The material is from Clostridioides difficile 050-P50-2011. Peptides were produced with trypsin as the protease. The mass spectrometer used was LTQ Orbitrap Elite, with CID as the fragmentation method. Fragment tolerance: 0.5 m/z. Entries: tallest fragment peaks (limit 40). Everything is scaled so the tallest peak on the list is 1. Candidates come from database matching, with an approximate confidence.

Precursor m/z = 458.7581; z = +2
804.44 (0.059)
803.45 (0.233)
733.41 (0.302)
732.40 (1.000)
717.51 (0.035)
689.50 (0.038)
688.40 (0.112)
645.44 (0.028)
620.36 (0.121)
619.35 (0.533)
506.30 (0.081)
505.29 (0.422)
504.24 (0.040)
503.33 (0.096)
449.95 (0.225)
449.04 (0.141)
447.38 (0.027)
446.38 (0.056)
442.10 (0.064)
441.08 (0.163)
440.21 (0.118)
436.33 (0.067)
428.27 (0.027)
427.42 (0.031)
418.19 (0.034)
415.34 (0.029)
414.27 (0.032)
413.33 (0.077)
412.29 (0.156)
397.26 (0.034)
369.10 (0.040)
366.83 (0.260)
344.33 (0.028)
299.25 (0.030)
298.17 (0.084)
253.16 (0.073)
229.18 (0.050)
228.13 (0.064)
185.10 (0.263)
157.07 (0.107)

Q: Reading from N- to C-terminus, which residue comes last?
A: K, lysine.

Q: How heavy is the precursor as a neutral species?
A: Neutral mass: 915.502 Da; formula: (m/z − 1.00728) × 2.

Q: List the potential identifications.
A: IAINPSSSK
Est. probability: 0.99
Alternatives: none

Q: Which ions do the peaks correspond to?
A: {"157.07": "a2", "185.10": "b2", "253.16": "y5++", "298.17": "b3", "366.83": "y7++", "412.29": "b4", "449.95": "parent-H2O++", "505.29": "y5", "506.30": "y5 isotope", "619.35": "y6", "620.36": "y6 isotope", "732.40": "y7", "733.41": "y7 isotope", "803.45": "y8", "804.44": "y8 isotope"}

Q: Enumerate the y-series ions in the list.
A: y5, y6, y7 and y8.

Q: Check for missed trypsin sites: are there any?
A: There are none.